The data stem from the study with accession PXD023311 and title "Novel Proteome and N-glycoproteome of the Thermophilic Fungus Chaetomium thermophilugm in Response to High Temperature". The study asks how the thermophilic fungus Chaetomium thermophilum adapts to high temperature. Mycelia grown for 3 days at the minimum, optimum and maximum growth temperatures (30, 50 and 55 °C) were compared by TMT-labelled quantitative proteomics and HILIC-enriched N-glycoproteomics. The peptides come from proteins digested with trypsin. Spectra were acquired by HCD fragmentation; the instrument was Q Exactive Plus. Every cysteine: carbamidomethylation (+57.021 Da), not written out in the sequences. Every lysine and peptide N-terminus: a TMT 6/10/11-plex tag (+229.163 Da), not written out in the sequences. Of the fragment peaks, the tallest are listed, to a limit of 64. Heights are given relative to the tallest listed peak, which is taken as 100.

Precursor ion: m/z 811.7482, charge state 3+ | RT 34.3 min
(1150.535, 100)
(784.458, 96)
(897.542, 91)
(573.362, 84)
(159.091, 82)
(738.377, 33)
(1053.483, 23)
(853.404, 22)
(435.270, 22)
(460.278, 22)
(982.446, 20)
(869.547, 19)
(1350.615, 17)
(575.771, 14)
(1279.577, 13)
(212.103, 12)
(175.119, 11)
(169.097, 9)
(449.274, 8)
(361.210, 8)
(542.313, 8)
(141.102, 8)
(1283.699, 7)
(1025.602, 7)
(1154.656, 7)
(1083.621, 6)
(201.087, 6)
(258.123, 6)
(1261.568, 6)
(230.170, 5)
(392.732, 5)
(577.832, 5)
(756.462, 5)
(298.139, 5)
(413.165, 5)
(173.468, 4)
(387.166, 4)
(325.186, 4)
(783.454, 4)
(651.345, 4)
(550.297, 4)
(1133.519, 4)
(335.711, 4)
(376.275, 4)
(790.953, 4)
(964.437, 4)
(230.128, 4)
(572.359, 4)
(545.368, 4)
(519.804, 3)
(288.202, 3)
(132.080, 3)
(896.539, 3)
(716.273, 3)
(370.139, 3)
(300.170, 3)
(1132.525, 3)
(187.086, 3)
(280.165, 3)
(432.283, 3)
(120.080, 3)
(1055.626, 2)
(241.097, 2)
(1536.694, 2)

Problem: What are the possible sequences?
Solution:
1. MVLPNLWAEPAEDSTDFIR - 99%

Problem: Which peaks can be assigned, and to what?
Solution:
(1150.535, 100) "y10"
(784.458, 96) "b5"
(897.542, 91) "b6"
(573.362, 84) "b3"
(159.091, 82) "immonium W"
(738.377, 33) "y6"
(1053.483, 23) "y9"
(853.404, 22) "y7"
(435.270, 22) "y3"
(460.278, 22) "b2"
(982.446, 20) "y8"
(869.547, 19) "a6"
(1350.615, 17) "y12"
(575.771, 14) "y10++"
(1279.577, 13) "y11"
(212.103, 12) "int PN"
(175.119, 11) "y1"
(169.097, 9) "int PA"
(449.274, 8) "none"
(361.210, 8) "b1"
(542.313, 8) "none"
(141.102, 8) "int PA-CO"
(1283.699, 7) "b9"
(1025.602, 7) "none"
(1154.656, 7) "b8"
(1083.621, 6) "b7"
(201.087, 6) "int AE"
(258.123, 6) "int WA"
(1261.568, 6) "y11-H2O"
(230.170, 5) "intact tag"
(392.732, 5) "none"
(577.832, 5) "none"
(756.462, 5) "a5"
(298.139, 5) "int AEP"
(413.165, 5) "int PAED"
(173.468, 4) "none"
(387.166, 4) "int WAE"
(325.186, 4) "int LPN"
(783.454, 4) "none"
(651.345, 4) "y5"
(550.297, 4) "y4"
(1133.519, 4) "y10-NH3"
(335.711, 4) "none"
(376.275, 4) "none"
(790.953, 4) "none"
(964.437, 4) "y8-H2O"
(230.128, 4) "int WA-CO"
(572.359, 4) "none"
(545.368, 4) "a3"
(519.804, 3) "none"
(288.202, 3) "y2"
(132.080, 3) "none"
(896.539, 3) "none"
(716.273, 3) "none"
(370.139, 3) "none"
(300.170, 3) "int LW"
(1132.525, 3) "y10-H2O"
(187.086, 3) "none"
(280.165, 3) "none"
(432.283, 3) "a2"
(120.080, 3) "immonium F"
(1055.626, 2) "a7"
(241.097, 2) "none"
(1536.694, 2) "y13"

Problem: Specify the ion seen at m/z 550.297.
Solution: m/z: 550.297 | Ion: y4 | Description: the last 4 residues (DFIR), charge 1+